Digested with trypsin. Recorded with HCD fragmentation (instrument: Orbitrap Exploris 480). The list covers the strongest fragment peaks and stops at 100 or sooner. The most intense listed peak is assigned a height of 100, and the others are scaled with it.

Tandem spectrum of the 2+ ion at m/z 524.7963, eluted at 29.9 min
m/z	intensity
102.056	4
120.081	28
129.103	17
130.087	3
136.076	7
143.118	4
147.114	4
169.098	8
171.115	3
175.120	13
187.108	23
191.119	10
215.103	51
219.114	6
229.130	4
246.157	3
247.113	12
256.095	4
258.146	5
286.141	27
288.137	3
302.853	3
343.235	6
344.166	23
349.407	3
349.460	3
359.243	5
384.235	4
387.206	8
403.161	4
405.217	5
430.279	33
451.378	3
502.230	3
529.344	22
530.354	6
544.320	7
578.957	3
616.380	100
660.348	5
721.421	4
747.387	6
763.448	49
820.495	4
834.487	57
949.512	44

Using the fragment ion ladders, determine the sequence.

Precursor m/z = 524.7963, charge = 2+, neutral mass = 1047.578 Da.

With water plus a proton (19.018) as the starting point, the y ladder from the C-terminus reads:
y1 175.120: +156.102 = R
y2 246.157: +71.037 = A
y3 359.243: +113.086 = L/I
y4 430.279: +71.036 = A
y5 529.344: +99.065 = V
y6 616.380: +87.036 = S
y7 763.448: +147.068 = F
y8 834.487: +71.039 = A
y9 949.512: +115.025 = D
Between the last y ion and the whole peptide (MH+): 99.07 = V

b fragments, read from the N-terminus, starting with one proton (1.007):
b2 215.103: +214.096 = a gap that could be D + V
b3 286.141: +71.038 = A

Peptide match VDAFSVALAR; calc. mass 1047.571 Da. The ladders do not distinguish L from I.

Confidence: secure
Fragment ions: 175.120 [y1]; 246.157 [y2]; 359.243 [y3]; 430.279 [y4]; 529.344 [y5]; 616.380 [y6]; 763.448 [y7]; 834.487 [y8]; 949.512 [y9]; 215.103 [b2]; 286.141 [b3]; 229.130 [y2-17]; 502.230 [b5-18]; 187.108 [a2]; 258.146 [a3]; 143.118 [internal-VA-28]; 171.115 [internal-VA]; 191.119 [internal-AF-28]; 219.114 [internal-AF]; 405.217 [internal-AFSV]; 120.081 [F immonium]